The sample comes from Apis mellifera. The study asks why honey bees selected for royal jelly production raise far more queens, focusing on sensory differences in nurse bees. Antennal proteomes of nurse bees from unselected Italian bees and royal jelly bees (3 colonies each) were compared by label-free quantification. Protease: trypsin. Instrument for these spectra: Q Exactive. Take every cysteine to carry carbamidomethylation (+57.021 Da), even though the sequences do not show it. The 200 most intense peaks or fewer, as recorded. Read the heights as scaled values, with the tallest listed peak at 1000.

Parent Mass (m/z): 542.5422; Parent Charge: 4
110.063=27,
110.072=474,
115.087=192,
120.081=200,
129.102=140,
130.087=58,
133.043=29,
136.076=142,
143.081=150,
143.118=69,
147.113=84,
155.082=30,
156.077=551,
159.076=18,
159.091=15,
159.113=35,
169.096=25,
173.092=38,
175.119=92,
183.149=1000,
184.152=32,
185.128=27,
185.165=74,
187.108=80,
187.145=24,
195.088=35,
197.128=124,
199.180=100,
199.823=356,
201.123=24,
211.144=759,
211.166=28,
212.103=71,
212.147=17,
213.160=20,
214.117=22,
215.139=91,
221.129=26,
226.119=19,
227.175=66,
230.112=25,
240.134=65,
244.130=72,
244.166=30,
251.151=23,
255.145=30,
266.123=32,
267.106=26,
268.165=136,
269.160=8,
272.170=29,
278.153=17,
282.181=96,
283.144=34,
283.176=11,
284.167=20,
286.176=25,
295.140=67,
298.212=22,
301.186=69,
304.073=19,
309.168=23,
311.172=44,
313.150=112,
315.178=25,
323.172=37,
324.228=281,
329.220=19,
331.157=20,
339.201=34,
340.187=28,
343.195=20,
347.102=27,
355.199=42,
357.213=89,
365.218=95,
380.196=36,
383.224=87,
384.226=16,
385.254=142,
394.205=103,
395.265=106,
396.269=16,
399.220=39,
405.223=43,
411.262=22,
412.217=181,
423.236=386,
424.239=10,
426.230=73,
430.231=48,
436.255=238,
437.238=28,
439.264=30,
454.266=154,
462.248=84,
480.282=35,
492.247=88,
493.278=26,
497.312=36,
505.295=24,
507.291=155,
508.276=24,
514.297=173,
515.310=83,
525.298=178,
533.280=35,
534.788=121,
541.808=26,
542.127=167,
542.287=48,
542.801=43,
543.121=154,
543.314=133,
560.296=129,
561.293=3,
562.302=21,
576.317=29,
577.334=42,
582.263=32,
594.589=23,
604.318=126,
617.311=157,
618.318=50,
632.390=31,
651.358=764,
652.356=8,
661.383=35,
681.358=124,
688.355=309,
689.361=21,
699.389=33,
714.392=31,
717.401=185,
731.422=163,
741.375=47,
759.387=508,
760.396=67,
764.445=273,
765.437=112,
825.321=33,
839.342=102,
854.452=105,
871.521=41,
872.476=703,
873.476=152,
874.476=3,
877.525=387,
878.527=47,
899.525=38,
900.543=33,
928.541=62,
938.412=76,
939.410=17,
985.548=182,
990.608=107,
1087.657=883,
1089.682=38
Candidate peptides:
* AAVNAGHADCIPILLHEIPR: 0.99
Mods: only the fixed ones
Calculated monoisotopic mass: 2166.1368 Da
Explained intensity: 26%
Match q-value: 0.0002
Source protein: Uncharacterized protein LOC409180 isoform X1 (LOC409180, A0A7M7IMH5)
Location: 132-151
Measured neutral mass: 2166.140 Da
Stretches of unproven order: V3-D9, C10-I11
Assigned peaks: 110.072 immonium H, 115.087 a2, 133.043 immonium C(cam), 143.081 b2, 175.119 y1, 255.145 y2-NH3, 266.123 int AGH, 272.170 y2, 324.228 int IPI, 340.187 int EIP, 347.102 int ADC, 385.254 y3, 439.264 y7(2+), 454.266 y11(3+), 493.278 int LLHE, 514.297 y4, 651.358 y5, 652.356 y5 iso1, 764.445 y6, 877.525 y7, 878.527 y7 iso1, 990.608 y8, 1087.657 y9